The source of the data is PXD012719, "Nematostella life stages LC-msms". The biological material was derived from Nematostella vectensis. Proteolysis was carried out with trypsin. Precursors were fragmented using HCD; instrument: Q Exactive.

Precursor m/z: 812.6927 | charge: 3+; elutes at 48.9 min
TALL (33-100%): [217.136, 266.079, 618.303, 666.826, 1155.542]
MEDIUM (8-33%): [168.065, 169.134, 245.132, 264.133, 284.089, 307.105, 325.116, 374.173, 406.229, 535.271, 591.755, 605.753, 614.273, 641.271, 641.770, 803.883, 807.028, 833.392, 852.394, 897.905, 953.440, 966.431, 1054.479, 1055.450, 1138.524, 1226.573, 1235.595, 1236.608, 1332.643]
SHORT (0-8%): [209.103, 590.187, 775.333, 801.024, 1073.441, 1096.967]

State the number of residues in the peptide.
Residues: 23.

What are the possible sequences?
{"LMEMHGEASSHATTTTTDETGTK": 0.99}

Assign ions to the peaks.
209.10 [internal HA] | 217.14 [a2] | 245.13 [b2] | 374.17 [b3] | 406.23 [y4] | 535.27 [y5] | 605.75 [b11²⁺] | 641.27 [b12²⁺] | 641.77 [b12²⁺ iso1] | 852.39 [y8] | 897.91 [y18²⁺] | 953.44 [y9] | 966.43 [y19²⁺] | 1054.48 [y10] | 1073.44 [b10] | 1155.54 [y11] | 1226.57 [y12]

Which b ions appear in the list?
b2, b3, b10, b11 and b12.

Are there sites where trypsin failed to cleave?
No.

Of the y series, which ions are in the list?
y4, y5, y8, y9, y10, y11, y12, y18 and y19.